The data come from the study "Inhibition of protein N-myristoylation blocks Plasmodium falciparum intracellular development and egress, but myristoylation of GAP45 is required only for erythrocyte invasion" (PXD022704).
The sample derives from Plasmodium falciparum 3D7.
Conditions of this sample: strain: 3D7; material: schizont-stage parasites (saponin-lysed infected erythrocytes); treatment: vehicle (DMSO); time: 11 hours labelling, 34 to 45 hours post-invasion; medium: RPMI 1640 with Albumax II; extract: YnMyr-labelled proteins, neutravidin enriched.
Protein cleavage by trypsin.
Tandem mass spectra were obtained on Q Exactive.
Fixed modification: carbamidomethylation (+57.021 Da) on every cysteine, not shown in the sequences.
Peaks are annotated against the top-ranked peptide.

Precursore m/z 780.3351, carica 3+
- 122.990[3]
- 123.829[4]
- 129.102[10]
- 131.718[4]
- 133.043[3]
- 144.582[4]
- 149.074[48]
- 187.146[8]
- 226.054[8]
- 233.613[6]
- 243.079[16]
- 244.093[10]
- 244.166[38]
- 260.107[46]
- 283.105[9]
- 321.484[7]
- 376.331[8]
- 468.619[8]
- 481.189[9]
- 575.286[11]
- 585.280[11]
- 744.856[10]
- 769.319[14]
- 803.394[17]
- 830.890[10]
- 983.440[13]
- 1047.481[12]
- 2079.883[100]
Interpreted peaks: 129.102 [y1-H2O], 133.043 [immonium C(cam)], 243.079 [b2-NH3], 244.093 [int QD], 244.166 [y2], 260.107 [b2], 744.856 [y12(2+)], 803.394 [y6], 830.890 [y14(2+)], 2079.883 [y18]
Interpretation: MQDGCSGDLTLDENGWCRPK - 90%
Modifications: only the fixed ones
Monoisotopic mass: 2337.9777 Da
Mass error: +2.5 ppm
Cleavages seen: 5 of 19
Source protein: P-type sodium-transporting ATPase4 (ATP4, A0A143ZZK9)
Protein positions: 1114-1133
Precursor neutral mass: 2337.983 Da